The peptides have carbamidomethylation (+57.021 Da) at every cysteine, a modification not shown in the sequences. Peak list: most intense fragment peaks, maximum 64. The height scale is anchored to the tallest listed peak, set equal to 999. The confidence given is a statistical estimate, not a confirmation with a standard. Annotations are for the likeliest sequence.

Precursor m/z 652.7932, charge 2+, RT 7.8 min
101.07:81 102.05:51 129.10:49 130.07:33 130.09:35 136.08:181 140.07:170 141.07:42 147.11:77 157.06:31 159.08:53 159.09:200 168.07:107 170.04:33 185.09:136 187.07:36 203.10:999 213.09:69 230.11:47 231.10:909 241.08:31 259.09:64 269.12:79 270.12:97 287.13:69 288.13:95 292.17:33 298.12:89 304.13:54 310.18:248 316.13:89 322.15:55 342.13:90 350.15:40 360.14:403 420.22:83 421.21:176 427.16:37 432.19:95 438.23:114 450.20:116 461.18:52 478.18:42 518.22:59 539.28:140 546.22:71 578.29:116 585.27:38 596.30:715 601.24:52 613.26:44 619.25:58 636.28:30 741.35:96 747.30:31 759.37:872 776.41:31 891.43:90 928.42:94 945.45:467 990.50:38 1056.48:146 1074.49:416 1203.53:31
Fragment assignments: 147.11 is y1 +K; 310.18 is y2 +Y; 438.23 is y3 +Q; 539.28 is y4 +T; 596.30 is y5 +G; 759.37 is y6 +Y; 945.45 is y7 +W; 1074.49 is y8 +E; 1203.53 is y9 +E; 231.10 is b2 +TE; 360.14 is b3 +E; 546.22 is b4 +W; 129.10 is y1-H2O; 130.09 is y1-NH3; 292.17 is y2-H2O; 420.22 is y3-H2O; 421.21 is y3-NH3; 578.29 is y5-H2O; 741.35 is y6-H2O; 928.42 is y7-NH3; 1056.48 is y8-H2O; 213.09 is b2-H2O; 342.13 is b3-H2O; 203.10 is a2; 141.07 is int. GT-H2O; 159.08 is int. GT; 230.11 is int. TQ; 241.08 is int. EE-H2O; 259.09 is int. EE; 269.12 is int. GTQ-H2O; 287.13 is int. GTQ; 288.13 is int. EW-CO; 298.12 is int. EW-H2O; 316.13 is int. EW; 322.15 is int. WY-CO; 350.15 is int. WY; 450.20 is int. YGTQ; 101.07 is Imm-Q; 102.05 is Imm-E; 136.08 is Imm-Y; 159.09 is Imm-W
Plausible peptides: {"TEEWYGTQYK": "99%"}
Molecular formula: C60H81N13O20
Precursor error: -0.2 ppm
Intensity explained: 85%
Bonds covered: 9 of 9
Precursor neutral mass: 1303.572 Da
Stretches of unproven order: none

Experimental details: The study provides deep-scale proteomes of cell lines used in SARS-CoV-2 research (Calu-3, Caco-2, ACE2-transfected A549 and Vero E6) and follows proteome changes in Vero E6 cells on viral infection. It also builds spectral libraries for DIA and PRM assays of SARS-CoV-2 proteins. Enzyme used for proteolysis: trypsin. Data acquired on Orbitrap Fusion Lumos.